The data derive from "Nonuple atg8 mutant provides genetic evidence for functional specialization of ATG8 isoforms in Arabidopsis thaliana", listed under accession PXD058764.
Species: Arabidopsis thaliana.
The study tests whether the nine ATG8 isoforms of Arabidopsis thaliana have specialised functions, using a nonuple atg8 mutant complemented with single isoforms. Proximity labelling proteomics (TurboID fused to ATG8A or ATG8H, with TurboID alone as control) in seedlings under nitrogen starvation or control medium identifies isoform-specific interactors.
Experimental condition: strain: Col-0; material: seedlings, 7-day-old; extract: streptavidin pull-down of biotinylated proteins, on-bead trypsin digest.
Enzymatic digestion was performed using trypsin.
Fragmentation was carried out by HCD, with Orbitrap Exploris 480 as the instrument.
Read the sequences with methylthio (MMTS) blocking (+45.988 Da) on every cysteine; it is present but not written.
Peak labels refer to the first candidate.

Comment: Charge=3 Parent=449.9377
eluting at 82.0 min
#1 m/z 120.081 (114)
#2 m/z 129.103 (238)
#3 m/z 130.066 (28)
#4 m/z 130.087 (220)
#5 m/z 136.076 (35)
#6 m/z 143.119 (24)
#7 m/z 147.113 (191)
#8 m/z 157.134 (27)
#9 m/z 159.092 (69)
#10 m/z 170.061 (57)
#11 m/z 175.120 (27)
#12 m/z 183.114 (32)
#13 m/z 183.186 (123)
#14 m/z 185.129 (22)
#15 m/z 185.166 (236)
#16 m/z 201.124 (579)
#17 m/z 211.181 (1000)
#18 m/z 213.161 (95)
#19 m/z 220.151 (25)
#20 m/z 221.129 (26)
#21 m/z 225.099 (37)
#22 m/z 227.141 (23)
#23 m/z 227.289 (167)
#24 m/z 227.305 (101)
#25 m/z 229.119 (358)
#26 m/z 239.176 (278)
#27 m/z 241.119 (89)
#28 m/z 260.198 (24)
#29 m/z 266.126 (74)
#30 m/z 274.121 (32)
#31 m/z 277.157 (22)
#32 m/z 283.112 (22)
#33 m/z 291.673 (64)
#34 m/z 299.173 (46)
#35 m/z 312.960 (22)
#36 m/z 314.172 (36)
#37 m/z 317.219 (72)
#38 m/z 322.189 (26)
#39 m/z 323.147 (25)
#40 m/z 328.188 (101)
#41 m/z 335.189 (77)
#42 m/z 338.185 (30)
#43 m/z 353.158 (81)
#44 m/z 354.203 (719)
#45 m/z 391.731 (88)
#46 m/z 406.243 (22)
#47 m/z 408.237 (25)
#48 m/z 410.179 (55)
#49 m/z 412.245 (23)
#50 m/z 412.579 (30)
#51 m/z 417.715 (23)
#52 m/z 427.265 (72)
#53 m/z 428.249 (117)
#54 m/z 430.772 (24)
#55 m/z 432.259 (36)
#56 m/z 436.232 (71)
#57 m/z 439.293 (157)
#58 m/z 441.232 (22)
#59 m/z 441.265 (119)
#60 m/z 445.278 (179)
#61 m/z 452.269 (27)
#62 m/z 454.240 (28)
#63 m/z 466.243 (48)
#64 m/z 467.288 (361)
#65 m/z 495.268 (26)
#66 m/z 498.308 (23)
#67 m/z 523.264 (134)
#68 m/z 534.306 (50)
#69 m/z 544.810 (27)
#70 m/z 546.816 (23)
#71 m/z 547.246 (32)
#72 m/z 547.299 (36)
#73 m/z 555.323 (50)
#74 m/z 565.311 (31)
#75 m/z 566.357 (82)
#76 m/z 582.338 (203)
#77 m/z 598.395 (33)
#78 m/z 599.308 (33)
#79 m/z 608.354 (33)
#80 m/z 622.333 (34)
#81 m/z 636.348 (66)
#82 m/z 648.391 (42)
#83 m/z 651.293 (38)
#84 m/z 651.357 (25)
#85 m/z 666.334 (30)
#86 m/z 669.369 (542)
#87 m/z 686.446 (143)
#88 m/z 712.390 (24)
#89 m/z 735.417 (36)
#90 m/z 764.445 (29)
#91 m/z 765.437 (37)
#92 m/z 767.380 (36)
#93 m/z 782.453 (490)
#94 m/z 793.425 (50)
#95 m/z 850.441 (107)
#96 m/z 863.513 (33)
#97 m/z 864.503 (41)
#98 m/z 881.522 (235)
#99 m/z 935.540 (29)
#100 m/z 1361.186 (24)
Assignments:
y1 147.113
y2 260.198
y3 317.219
y4 445.278
y5 582.338
y5^2 291.673
y6 669.369
y6^2 335.189
y7 782.453
y7^2 391.731
y8 881.522
y8^2 441.265
y10^2 555.323
b2 239.176
b3 354.203
b4 467.288
b5 566.357
b8^2 452.269
b10^2 544.810
y1-H2O 129.103
y1-NH3 130.087
y4-H2O 427.265
y4-NH3 428.249
y5-NH3 565.311
y6-H2O 651.357
y7-H2O 764.445
y8-H2O 863.513
y8-NH3 864.503
y8-H2O^2 432.259
a2 211.181
a4 439.293
LS-H2O internal 183.114
IV-CO internal 185.166
LS internal 201.124
IV internal 213.161
SH internal 225.099
DI internal 229.119
HQ internal 266.126
QGI internal 299.173
HQG internal 323.147
VDI internal 328.188
LSH internal 338.185
SHQ internal 353.158
SHQG internal 410.179
HQGI internal 436.232
LSHQ internal 466.243
First choice: [Delta:H(2)C(2)]-IVDIVLSHQGIK - probable
Modified residues: an acetaldehyde adduct on the N-terminus; Calculated mass: 1346.7922 Da; Error: -0.7 ppm; Bonds covered: 10 of 11; Stretches of unproven order: I1-V2